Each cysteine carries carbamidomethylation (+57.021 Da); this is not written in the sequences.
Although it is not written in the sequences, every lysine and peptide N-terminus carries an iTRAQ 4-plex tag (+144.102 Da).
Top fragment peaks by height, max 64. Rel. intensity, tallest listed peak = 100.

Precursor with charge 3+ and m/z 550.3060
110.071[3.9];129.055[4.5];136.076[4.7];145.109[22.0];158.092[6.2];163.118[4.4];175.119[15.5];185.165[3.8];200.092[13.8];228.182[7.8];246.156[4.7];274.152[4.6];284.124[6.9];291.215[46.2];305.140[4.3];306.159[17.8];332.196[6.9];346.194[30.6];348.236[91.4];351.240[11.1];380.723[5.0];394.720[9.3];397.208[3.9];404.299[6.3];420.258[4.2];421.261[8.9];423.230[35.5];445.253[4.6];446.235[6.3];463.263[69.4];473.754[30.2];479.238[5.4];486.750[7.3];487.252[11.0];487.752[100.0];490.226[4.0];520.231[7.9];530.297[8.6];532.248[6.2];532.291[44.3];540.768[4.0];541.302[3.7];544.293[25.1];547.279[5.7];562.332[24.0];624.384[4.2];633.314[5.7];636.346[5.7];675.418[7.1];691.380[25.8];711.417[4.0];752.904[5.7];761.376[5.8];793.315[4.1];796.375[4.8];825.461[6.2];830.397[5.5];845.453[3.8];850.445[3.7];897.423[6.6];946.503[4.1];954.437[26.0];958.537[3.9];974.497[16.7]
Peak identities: [(145.11, "tag ion"), (284.12, "int. PGE"), (291.22, "y1"), (305.14, "b1"), (346.19, "b3^2"), (348.24, "y2"), (394.72, "b4^2"), (397.21, "int. PGEL"), (423.23, "b5^2"), (445.25, "y3-H2O"), (446.24, "y3-NH3"), (463.26, "y3"), (479.24, "b6-NH3^2"), (487.75, "b6^2"), (544.29, "b7^2"), (562.33, "y4"), (675.42, "y5"), (691.38, "b3"), (845.45, "b5"), (946.50, "a6"), (958.54, "y8"), (974.50, "b6")]
Putative peptide: CKNPGELVN[Deamidated]GK
Confidence: almost certain, 99%
Could also be: none close
Molecular formula: C62[13C]9H121N18[15N]3O21S; Monoisotopic mass: 1647.8980 Da; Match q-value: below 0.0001; Observed mass: 1647.896 Da; Residues the ladder does not order: K2-N3

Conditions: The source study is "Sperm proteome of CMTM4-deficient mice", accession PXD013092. The sample material stems from Mus musculus. Proteolytic enzyme: trypsin. Instrument | Q Exactive.